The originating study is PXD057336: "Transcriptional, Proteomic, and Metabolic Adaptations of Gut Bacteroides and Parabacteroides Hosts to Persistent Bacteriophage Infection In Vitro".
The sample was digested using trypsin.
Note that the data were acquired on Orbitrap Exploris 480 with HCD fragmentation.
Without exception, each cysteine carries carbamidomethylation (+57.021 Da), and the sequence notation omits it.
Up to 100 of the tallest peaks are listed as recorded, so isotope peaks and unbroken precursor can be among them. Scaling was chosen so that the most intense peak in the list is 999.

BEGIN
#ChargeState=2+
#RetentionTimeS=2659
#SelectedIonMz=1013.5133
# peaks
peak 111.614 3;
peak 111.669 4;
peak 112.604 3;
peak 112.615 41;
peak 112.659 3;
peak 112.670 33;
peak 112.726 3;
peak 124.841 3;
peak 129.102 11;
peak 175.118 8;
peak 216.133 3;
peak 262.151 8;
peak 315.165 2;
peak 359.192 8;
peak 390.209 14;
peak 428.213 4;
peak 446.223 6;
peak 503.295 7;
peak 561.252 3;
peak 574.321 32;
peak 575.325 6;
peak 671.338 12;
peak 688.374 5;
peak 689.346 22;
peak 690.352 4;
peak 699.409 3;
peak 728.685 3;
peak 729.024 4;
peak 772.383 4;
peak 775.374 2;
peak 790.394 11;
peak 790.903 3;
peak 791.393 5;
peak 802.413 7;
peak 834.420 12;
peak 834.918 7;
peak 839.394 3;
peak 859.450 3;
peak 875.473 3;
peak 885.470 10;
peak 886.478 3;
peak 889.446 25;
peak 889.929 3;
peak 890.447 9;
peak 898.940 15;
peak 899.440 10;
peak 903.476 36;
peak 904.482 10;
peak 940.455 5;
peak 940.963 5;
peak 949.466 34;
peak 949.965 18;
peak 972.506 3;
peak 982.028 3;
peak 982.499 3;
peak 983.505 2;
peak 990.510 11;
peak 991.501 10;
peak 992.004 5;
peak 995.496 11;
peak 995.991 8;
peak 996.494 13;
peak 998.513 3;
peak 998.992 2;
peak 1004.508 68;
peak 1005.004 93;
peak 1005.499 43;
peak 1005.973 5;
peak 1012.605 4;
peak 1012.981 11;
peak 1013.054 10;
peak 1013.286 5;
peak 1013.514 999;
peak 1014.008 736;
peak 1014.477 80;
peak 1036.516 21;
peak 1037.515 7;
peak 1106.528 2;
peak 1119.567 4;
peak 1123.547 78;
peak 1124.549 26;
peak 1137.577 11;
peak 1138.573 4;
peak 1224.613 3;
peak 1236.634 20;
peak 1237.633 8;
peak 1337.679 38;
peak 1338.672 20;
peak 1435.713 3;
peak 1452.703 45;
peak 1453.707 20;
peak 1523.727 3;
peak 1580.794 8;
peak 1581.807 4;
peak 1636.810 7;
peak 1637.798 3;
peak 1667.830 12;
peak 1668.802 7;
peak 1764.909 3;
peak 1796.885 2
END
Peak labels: precursor++ 1013.514, precursor++ 13C 1014.008, precursor-NH3++ 1005.004, y10 1123.547, precursor-H2O++ 1004.508, b13 1452.703, precursor-NH3++ 13C 1005.499, y12 1337.679, b8 903.476, y17++ 949.466, b5 574.321, y10 13C 1124.549, y8 889.446, b6 689.346, y9 1036.516, b13 13C 1453.707, y11 1236.634, y12 13C 1338.672, y17++ 13C 949.965, y16++ 898.940, y3 390.209, y15++ 834.420, b6-H2O 671.338, y15 1667.830, b7 790.394, b9 990.510, b10 1137.577, y16++ 13C 899.440, b8 13C 904.482, b8-H2O 885.470, y8 13C 890.447, y2 262.151, b3 359.192, y11 13C 1237.633, y14 1580.794, y1 175.118, y7 802.413, b15 1636.810, y9 13C 1037.515, y15++ 13C 834.918, y4 503.295, b4 446.223, b5 13C 575.325, y6 688.374, y17-H2O++ 940.455, y17-H2O++ 13C 940.963, b7 13C 791.393, b4-H2O 428.213, y14 13C 1581.807, b10 13C 1138.573, b7-H2O 772.383, b10-H2O 1119.567, b6 13C 690.352, b14 1523.727, b11 1224.613, b9-H2O 972.506, y16-H2O++ 889.929, int(SK) 216.133, b8-H2O 13C 886.478, y10-NH3 1106.528, y16 1796.885
Possible peptides:
1) KTESKDTISFSNNAIQSR (0.99)
Modified residues: none; Chemical formula: C84H140N26O32; Monoisotopic mass: 2025.0127 Da; Mass error: -0.3 ppm; Bonds covered: 17 of 17; Taxon: Bacteroides intestinalis; Order taken from the database: none